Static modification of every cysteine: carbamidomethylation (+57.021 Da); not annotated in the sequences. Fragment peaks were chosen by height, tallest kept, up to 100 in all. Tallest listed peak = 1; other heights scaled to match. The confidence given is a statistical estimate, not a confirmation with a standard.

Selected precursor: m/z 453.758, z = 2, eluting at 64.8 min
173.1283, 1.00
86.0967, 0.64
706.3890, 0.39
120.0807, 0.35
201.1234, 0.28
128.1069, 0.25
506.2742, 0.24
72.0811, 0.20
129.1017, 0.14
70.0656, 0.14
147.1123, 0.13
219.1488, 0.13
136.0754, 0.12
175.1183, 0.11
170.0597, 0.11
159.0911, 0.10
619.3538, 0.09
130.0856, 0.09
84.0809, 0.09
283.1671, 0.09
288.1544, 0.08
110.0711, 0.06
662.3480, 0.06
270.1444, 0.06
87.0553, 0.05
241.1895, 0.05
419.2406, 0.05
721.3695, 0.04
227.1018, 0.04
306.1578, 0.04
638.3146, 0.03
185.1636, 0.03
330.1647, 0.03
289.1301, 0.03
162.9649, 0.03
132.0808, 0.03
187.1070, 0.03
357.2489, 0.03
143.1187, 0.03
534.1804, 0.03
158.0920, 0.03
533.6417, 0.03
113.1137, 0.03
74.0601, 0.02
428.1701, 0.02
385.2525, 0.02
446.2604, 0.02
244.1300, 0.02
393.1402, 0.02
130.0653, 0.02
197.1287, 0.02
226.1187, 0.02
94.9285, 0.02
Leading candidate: SLSISIMR
Estimated confidence: 99%
PTMs: none; Elemental formula: C38H71N11O12S; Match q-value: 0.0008; Protein match: Leucine-rich repeat transmembrane protein CCDC168 (CCDC168, Q8NDH2); Location: 6146-6153; Observed mass: 905.501 Da
Fragment annotation:
86.0967,immonium L/I
158.0920,y1-NH3
173.1283,a2
175.1183,y1
201.1234,b2
270.1444,b3-H2O
288.1544,b3
289.1301,y2-NH3
306.1578,y2
419.2406,y3
506.2742,y4
619.3538,y5
706.3890,y6

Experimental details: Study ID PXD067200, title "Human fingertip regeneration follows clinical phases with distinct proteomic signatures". organism=Homo sapiens. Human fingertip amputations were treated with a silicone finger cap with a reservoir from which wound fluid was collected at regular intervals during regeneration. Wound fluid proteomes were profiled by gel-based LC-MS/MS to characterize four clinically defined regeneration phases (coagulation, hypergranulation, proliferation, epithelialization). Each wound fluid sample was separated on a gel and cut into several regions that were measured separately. Experimental condition: material: wound fluid; clinical group: fingertip amputation wound; treatment: silicone finger cap. Protease: trypsin. Analysis was carried out on Q Exactive HF.